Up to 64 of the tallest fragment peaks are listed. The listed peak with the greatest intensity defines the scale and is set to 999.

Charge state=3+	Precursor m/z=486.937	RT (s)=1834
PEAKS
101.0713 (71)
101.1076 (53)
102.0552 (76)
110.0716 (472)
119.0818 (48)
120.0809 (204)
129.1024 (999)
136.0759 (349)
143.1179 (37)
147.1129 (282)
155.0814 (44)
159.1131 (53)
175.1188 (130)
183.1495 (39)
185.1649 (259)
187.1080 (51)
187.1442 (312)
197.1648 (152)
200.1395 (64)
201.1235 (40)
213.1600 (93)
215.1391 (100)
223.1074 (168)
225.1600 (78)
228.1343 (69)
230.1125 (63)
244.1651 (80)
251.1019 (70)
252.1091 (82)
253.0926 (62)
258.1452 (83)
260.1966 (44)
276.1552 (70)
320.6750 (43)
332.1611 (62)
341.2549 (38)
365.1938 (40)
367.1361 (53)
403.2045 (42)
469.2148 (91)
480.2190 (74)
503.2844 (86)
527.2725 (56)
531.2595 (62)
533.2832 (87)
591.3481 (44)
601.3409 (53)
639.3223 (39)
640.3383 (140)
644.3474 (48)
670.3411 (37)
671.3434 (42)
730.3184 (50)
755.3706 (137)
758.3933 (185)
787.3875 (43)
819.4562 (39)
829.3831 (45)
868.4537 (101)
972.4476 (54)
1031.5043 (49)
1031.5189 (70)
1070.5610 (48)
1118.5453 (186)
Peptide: KLVSYLDHNLEK (near certain, 99%)
Modifications: none
Monoisotopic mass: 1457.7878 Da
Backbone bonds with an ion: 9 of 11
Precursor neutral mass: 1457.789 Da
Labelled peaks: 101.1076 is a(1); 102.0552 is E immonium; 110.0716 is H immonium; 129.1024 is y(1)-H2O; 136.0759 is Y immonium; 147.1129 is y(1); 225.1600 is b(2)-NH3; 258.1452 is y(2)-H2O; 276.1552 is y(2); 320.6750 is y(5)^2+; 341.2549 is b(3); 365.1938 is internal HNL; 367.1361 is internal DHN; 480.2190 is internal LDHN; 503.2844 is y(4); 527.2725 is b(9)-NH3^2+; 591.3481 is b(5); 640.3383 is y(5); 755.3706 is y(6); 819.4562 is b(7); 868.4537 is y(7); 1031.5189 is y(8); 1070.5610 is b(9); 1118.5453 is y(9)

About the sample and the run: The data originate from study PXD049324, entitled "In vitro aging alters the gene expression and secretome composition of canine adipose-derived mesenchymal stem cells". The sample originates from Canis lupus familiaris. Experimental condition: strain: adipose-derived mesenchymal stem cells; material: secretome (conditioned culture medium); health: healthy donor; medium: serum-free DMEM low glucose, 48 h; extract: TCA/deoxycholate protein precipitation, trypsin digest. Protein cleavage by trypsin. The spectra were recorded on Q Exactive Plus.